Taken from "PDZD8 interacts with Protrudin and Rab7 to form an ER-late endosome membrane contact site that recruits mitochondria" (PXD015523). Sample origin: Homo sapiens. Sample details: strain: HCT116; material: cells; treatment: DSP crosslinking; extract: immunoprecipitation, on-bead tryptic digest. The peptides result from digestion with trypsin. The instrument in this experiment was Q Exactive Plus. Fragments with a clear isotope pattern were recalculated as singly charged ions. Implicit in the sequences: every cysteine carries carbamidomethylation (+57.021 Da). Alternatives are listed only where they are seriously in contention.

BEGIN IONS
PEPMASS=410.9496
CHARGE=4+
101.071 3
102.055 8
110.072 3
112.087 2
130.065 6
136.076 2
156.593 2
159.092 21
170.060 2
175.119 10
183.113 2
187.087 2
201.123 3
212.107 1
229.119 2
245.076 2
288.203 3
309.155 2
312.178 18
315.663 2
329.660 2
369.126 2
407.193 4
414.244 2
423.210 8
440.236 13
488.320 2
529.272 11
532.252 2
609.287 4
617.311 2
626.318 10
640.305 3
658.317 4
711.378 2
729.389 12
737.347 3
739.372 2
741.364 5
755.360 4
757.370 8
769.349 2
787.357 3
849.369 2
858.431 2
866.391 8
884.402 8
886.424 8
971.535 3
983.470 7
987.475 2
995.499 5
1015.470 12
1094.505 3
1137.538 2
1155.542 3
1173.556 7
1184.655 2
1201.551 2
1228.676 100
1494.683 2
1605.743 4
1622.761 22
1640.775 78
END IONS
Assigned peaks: 175.119: y1, 312.178: y2, 156.593: y2^2, 440.236: y3, 626.318: y4, 755.360: y5, 884.402: y6, 983.470: y7, 414.244: b3, 529.272: b4, 658.317: b5, 329.660: b5^2, 886.424: b7, 1015.470: b8, 1201.551: b9, 423.210: y3-NH3, 212.107: y3-NH3^2, 609.287: y4-NH3, 737.347: y5-H2O, 866.391: y6-H2O, 1094.505: y8-H2O, 640.305: b5-H2O, 739.372: b6-H2O, 858.431: a7, 987.475: a8, 1173.556: a9, 1640.775: precursor, 101.071: Imm-Q, 102.055: Imm-E, 110.072: Imm-H, 112.087: Imm-R-NH3, 159.092: Imm-W
Leading candidate: RKEDEVEEWQHR
Est. probability: 99%
Formula: C69H105N23O24 | Monoisotopic mass: 1639.7703 Da | Precursor error: -0.6 ppm | Protein match: Ezrin (EZR, P15311) | Location: 437-448